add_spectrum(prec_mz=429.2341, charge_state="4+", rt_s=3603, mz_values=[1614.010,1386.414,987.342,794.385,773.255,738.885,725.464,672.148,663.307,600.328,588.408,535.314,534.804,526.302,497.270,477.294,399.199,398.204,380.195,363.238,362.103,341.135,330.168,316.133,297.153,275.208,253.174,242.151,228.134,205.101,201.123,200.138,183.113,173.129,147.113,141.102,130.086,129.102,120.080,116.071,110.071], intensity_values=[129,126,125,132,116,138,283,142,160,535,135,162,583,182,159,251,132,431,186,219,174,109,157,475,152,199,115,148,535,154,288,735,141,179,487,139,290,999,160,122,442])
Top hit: NLSTVMDDIHTVLKK
Confidence in the match: near certain, 99%
Could also be: none in contention
Modifications: none
Intensity explained: 69%
Bond coverage: 8 of 14
Source protein: Cell division cycle and apoptosis regulator protein 1 (Ccar1, Q8CH18)
Protein positions: 1113-1127
Protein's organism: Mus musculus
Order not fixed by the main ion series: N1-L2, S3-V5, D8-I9, T11-L13
Assignments:
imm. H 110.071
y1-H2O+ 129.102
y1-NH3+ 130.086
y1+ 147.113
internal-LS-CO 173.129
internal-LS-H2O 183.113
a2+ 200.138
internal-LS 201.123
b2+ 228.134
y2+ 275.208
b3-H2O+ 297.153
internal-MDD 362.103
y6++ 363.238
b4-H2O+ 398.204
y8++ 477.294
b5-H2O+ 497.270
y9++ 534.804
y5+ 588.408
y10++ 600.328
y6+ 725.464

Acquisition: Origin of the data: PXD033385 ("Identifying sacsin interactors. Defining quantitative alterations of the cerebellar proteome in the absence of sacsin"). Species listed for the study: Homo sapiens and Mus musculus. Sample conditions: strain: C57BL/6; material: cerebellum; genotype: wild type; extract: whole tissue lysate (8 M urea); method: Orbitrap Exploris 480. Proteolytic enzyme: trypsin. Which fragmentation method? HCD.